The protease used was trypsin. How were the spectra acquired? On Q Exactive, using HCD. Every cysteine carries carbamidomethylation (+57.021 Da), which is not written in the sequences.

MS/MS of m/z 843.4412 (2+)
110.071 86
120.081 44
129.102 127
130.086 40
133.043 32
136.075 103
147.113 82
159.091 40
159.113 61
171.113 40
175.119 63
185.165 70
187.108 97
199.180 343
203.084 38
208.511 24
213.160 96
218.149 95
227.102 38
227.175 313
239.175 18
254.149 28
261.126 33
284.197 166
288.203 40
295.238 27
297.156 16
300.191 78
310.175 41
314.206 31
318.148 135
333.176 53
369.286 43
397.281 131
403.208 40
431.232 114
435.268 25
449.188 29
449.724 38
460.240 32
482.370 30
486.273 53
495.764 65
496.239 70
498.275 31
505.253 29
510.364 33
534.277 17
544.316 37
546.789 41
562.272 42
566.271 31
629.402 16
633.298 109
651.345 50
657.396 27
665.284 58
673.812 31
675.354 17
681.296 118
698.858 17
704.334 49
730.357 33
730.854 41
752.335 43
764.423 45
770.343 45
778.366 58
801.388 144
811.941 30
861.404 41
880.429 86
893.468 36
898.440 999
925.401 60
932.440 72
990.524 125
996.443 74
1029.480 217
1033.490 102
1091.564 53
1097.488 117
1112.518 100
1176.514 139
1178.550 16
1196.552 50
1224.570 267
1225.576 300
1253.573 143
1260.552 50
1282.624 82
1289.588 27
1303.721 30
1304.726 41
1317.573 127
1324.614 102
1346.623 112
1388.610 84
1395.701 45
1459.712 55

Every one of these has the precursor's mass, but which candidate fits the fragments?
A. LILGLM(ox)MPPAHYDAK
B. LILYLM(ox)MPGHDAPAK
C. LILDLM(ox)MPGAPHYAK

A, sequence LILGLM(ox)MPPAHYDAK.

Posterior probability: 99%
Peak labels:
  110.071 immonium H
  129.102 y1-H2O
  130.086 y1-NH3
  136.075 immonium Y
  147.113 y1
  171.113 LG internal
  199.180 a2
  218.149 y2
  227.175 b2
  261.126 LM(ox) internal
  284.197 ILG internal
  318.148 GLM(ox) internal
  333.176 y3
  369.286 a4
  397.281 b4
  403.208 PPAH internal
  431.232 LGLM(ox) internal
  449.188 GLM(ox)M internal
  449.724 y8²⁺
  482.370 a5
  496.239 y4
  510.364 b5
  566.271 PPAHY internal
  629.402 a6
  633.298 y5
  657.396 b6
  673.812 y12²⁺
  681.296 PPAHYD internal
  704.334 y6
  730.357 y13²⁺
  730.854 y13²⁺ 13C
  801.388 y7
  880.429 y8-H2O
  898.440 y8
  1029.480 y9
  1112.518 y10-CH4SO
  1176.514 y10
  1282.624 y12-CH4SO
  1289.588 y11
  1346.623 y12
  1395.701 y13-CH4SO
  1459.712 y13